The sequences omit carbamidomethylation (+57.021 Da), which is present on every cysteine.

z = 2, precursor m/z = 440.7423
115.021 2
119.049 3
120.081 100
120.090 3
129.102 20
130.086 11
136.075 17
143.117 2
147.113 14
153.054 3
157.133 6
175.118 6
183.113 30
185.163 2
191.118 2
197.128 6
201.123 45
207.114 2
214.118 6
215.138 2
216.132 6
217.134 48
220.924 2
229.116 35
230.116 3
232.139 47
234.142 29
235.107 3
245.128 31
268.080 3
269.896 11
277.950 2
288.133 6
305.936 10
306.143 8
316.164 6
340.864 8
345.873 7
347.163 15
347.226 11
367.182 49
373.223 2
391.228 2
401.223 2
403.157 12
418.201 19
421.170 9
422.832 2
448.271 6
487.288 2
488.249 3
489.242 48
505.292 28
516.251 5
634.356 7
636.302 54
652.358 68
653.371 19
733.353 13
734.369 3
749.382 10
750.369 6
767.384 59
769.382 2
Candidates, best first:
1. LDFGTISK, 0.99
PTMs: none; Elemental formula: C40H65N9O13; Intensity explained: 48%; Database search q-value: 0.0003; From protein: Sporulation-specific transcription factor SpoVIF (spoVIF, O31625); Protein positions: 72-79; Order taken from the database: none
Annotation: {"y1": 147.113, "y2": 234.142, "y3": 347.226, "y4": 448.271, "y5": 505.292, "y6": 652.358, "y7": 767.384, "b2": 229.116, "b7": 734.369, "y1-H2O": 129.102, "y1-NH3": 130.086, "y2-H2O": 216.132, "y5-H2O": 487.288, "y6-H2O": 634.356, "y7-H2O": 749.382, "a2": 201.123, "internal TI-H2O": 197.128, "internal TI": 215.138, "internal FGT-H2O": 288.133, "internal FGT": 306.143, "internal DFGT": 421.170, "immonium F": 120.081}

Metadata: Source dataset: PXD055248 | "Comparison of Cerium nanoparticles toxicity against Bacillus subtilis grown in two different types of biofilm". The sample under study is from Bacillus subtilis. Conditions of this sample: strain: NCIB3610. The proteins underwent trypsin digestion. MS instrument: Q Exactive.